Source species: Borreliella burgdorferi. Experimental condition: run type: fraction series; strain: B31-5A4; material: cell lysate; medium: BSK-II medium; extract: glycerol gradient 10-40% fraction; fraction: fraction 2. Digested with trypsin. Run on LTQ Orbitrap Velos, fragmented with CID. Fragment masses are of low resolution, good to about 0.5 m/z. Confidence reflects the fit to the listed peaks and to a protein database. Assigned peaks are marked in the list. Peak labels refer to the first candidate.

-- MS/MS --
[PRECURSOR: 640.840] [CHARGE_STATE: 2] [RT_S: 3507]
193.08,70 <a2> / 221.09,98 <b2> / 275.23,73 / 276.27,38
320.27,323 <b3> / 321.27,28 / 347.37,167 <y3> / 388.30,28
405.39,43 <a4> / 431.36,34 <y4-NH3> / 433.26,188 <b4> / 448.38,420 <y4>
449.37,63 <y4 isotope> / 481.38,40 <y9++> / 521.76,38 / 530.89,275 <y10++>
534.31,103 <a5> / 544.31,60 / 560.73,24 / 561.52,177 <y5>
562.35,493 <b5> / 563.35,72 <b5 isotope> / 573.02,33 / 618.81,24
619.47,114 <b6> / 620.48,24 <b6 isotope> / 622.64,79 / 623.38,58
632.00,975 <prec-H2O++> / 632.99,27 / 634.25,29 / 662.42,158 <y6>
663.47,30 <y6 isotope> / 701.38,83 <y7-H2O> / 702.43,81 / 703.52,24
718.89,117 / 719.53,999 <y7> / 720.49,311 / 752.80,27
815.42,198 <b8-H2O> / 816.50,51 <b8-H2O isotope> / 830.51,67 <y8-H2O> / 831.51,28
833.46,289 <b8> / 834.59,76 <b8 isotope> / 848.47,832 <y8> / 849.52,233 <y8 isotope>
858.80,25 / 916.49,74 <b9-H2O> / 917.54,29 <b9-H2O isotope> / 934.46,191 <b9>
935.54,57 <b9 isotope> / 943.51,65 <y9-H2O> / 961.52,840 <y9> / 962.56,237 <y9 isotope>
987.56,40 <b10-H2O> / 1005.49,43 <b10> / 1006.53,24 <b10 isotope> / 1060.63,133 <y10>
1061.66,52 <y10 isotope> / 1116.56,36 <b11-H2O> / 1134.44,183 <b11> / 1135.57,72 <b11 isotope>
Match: GYVLEGTLTAEK
Estimated probability: 99%
Lower-ranked matches: n/a
Modifications: none; Formula: C57H93N13O20; Calculated monoisotopic mass: 1279.6660 Da; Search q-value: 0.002; From protein: Outer surface protein A (ospA, P0CL66); Position in protein: 164-175; Neutral mass: 1279.665 Da; Order not fixed by the main ion series: G1-Y2